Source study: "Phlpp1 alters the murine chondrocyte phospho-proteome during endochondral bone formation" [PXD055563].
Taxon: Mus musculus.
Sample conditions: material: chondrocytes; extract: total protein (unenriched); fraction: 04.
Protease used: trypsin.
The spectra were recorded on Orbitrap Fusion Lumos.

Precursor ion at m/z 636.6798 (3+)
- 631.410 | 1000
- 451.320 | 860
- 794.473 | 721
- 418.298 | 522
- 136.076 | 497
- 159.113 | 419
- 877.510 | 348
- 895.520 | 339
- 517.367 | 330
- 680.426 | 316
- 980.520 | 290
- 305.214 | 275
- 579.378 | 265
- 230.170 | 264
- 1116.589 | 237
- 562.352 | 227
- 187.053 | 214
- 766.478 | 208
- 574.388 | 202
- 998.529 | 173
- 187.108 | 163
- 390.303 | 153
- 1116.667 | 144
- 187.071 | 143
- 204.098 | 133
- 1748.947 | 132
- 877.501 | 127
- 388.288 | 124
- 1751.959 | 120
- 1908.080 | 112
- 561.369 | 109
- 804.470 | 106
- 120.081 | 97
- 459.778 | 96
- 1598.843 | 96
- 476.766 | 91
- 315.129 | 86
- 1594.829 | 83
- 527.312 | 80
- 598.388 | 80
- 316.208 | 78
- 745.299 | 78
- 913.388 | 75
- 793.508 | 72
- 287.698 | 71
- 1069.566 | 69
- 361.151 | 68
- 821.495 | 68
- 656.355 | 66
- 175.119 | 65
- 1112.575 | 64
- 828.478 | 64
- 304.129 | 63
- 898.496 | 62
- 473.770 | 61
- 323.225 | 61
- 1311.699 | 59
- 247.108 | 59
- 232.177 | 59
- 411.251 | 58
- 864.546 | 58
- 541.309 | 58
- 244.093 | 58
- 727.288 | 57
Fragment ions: 159.113 (a2), 187.108 (b2), 305.214 (cleaved tag), 315.129 (internal DAQ), 451.320 (y1), 561.369 (y2-H2O), 562.352 (y2-NH3), 579.378 (y2), 680.426 (y3), 727.288 (b7-H2O), 745.299 (b7), 793.508 (y4), 864.546 (y5), 913.388 (b9-H2O)
Proposed peptide: SVEDAQDVSLALTQK(tmtpro)
Conf.: 99%
PTMs: a TMTpro tag on K15 | Precursor error: +0.2 ppm | Explained intensity: 27% | Backbone bonds with an ion: 7 of 14 | Species: Mus musculus | Residues whose order the peaks leave open: S1-V2, E3-D7, V8-L10